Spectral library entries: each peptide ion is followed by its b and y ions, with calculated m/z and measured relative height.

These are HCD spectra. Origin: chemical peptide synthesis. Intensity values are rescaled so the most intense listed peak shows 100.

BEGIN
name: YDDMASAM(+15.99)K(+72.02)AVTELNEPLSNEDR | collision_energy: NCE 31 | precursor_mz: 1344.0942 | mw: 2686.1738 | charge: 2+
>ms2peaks
175.119 | 43 [y1]; 279.098 | 4 [b2]; 290.146 | 5 [y2]; 394.124 | 15 [b3]; 419.188 | 16 [y3];
525.165 | 1 [b4]; 533.231 | 21 [y4]; 596.202 | 6 [b5]; 620.263 | 30 [y5]; 658.310 | 1 [y11(2+)];
683.234 | 3 [b6]; 733.348 | 5 [y6]; 754.271 | 3 [b7]; 758.368 | 1 [y13(2+)]; 830.400 | 100 [y7];
929.398 | 2 [b16(2+)]; 959.443 | 17 [y8]; 967.462 | 4 [y16(2+)]; 1073.486 | 30 [y9]; 1101.423 | 4 [b9];
1172.460 | 9 [b10]; 1186.570 | 44 [y10]; 1271.528 | 3 [b11]; 1315.612 | 29 [y11]; 1416.660 | 79 [y12];
1515.729 | 25 [y13]; 1586.766 | 12 [y14]; 1614.703 | 1 [b14]
END

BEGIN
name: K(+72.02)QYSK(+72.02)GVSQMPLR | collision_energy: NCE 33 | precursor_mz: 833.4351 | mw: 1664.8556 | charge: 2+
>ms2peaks
175.119 | 22 [y1]; 288.203 | 3 [y2]; 329.182 | 64 [b2]; 385.256 | 34 [y3]; 444.242 | 2 [y8(2+)];
468.245 | 2 [b7(2+)]; 492.245 | 23 [b3]; 516.296 | 15 [y4]; 544.300 | 2 [y9(2+)]; 579.277 | 4 [b4];
644.355 | 8 [y5]; 731.387 | 44 [y6]; 733.377 | 3 [y12(2+)]; 779.393 | 2 [b5]; 830.455 | 13 [y7];
836.415 | 2 [b6]; 887.477 | 81 [y8]; 935.483 | 2 [b7]; 1087.593 | 29 [y9]; 1174.625 | 62 [y10];
1337.688 | 100 [y11]; 1465.747 | 8 [y12]
END

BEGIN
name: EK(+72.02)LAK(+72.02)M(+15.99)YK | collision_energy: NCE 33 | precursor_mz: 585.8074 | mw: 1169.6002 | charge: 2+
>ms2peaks
147.113 | 20 [y1]; 310.176 | 16 [y2]; 330.166 | 33 [b2]; 364.686 | 3 [y5(2+)]; 421.228 | 6 [y6(2+)];
443.250 | 7 [b3]; 457.212 | 40 [y3]; 521.286 | 6 [y7(2+)]; 657.328 | 43 [y4]; 728.365 | 98 [y5];
841.449 | 100 [y6]; 1041.565 | 2 [y7]
END

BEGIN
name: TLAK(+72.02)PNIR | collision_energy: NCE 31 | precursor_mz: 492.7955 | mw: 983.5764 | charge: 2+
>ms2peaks
175.119 | 21 [y1]; 215.139 | 43 [b2]; 286.176 | 8 [b3]; 288.203 | 2 [y2]; 292.176 | 1 [b5(2+)];
350.211 | 7 [y5(2+)]; 385.730 | 4 [y6(2+)]; 402.246 | 6 [y3]; 405.740 | 1 [b7(2+)]; 442.272 | 3 [y7(2+)];
486.292 | 2 [b4]; 499.299 | 97 [y4]; 699.415 | 21 [y5]; 770.452 | 100 [y6]; 810.472 | 1 [b7];
883.536 | 3 [y7]
END

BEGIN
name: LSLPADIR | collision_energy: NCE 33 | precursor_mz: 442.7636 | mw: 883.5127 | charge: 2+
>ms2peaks
175.119 | 15 [y1]; 201.123 | 19 [b2]; 286.164 | 36 [y5(2+)]; 288.203 | 100 [y2]; 314.207 | 1 [b3];
342.706 | 1 [y6(2+)]; 403.230 | 6 [y3]; 474.267 | 12 [y4]; 571.320 | 89 [y5]; 684.404 | 13 [y6];
771.436 | 22 [y7]
END

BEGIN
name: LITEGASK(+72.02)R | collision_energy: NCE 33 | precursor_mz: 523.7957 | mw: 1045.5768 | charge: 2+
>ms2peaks
175.119 | 8 [y1]; 227.175 | 17 [b2]; 328.223 | 3 [b3]; 375.235 | 2 [y2]; 410.712 | 1 [y7(2+)];
462.267 | 7 [y3]; 533.304 | 5 [y4]; 590.326 | 50 [y5]; 719.368 | 20 [y6]; 820.416 | 100 [y7];
933.500 | 5 [y8]
END

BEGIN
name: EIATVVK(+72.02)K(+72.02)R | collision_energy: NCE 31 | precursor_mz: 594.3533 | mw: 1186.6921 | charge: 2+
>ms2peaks
175.119 | 53 [y1]; 243.134 | 40 [b2]; 314.171 | 7 [b3]; 337.713 | 5 [y4(2+)]; 375.235 | 19 [y2];
387.248 | 5 [y5(2+)]; 415.219 | 6 [b4]; 437.771 | 3 [y6(2+)]; 575.351 | 52 [y3]; 674.420 | 100 [y4];
773.488 | 55 [y5]; 813.472 | 1 [b7]; 874.536 | 58 [y6]; 945.573 | 83 [y7]; 1013.588 | 2 [b8];
1058.657 | 1 [y8]
END

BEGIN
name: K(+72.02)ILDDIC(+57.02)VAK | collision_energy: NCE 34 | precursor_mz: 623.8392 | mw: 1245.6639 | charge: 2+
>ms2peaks
147.113 | 52 [y1]; 218.150 | 51 [y2]; 314.207 | 100 [b2]; 317.218 | 66 [y3]; 427.292 | 23 [b3];
477.249 | 3 [y4]; 542.318 | 5 [b4]; 657.345 | 18 [b5]; 770.429 | 9 [b6]
END

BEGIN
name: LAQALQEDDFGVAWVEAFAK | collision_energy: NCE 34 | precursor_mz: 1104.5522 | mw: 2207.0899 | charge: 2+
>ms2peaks
147.113 | 21 [y1]; 185.128 | 39 [b2]; 218.150 | 22 [y2]; 313.187 | 100 [b3]; 365.218 | 35 [y3];
384.224 | 66 [b4]; 436.255 | 46 [y4]; 497.308 | 19 [b5]; 565.298 | 44 [y5]; 664.366 | 35 [y6];
850.446 | 43 [y7]; 921.483 | 49 [y8]; 1020.551 | 13 [y9]; 1077.573 | 26 [y10]; 1131.532 | 5 [b10];
1224.641 | 17 [y11]; 1339.668 | 16 [y12]; 1454.695 | 20 [y13]; 1583.738 | 28 [y14]; 1711.796 | 9 [y15];
1824.880 | 9 [y16]
END